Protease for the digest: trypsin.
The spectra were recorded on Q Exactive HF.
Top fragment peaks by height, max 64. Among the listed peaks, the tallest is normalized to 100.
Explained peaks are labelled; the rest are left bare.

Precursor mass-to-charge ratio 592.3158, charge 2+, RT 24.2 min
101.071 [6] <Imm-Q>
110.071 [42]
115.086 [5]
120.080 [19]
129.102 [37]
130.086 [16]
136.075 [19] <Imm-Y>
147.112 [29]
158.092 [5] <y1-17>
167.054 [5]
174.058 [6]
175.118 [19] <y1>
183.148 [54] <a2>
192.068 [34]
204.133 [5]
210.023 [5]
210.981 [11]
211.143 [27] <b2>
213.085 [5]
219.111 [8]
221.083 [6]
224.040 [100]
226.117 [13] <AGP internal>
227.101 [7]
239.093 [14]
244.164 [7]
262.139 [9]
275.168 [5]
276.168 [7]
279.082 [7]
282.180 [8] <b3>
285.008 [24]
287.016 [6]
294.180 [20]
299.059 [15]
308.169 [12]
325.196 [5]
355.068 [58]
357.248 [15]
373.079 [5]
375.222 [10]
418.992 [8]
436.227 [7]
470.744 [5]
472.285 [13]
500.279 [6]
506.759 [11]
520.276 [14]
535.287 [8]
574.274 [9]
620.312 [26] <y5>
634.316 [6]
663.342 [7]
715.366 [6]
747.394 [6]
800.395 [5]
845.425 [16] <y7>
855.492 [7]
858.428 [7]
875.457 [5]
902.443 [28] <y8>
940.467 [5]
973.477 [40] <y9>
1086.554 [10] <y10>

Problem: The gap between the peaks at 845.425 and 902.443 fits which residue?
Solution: The two peaks differ by 57.018; this matches glycine (G), residue mass 57.021.

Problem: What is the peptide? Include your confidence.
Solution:
1) PLAGPQPYQGR (probable)
Likely co-fragmented peptide: LGHQINPEFK/2 at m/z 591.82, with 147.112 -> y1; 294.180 -> y2; 308.169 -> b3; 436.227 -> b4; 520.276 -> y4; 634.316 -> y5; 747.394 -> y6; 875.457 -> y7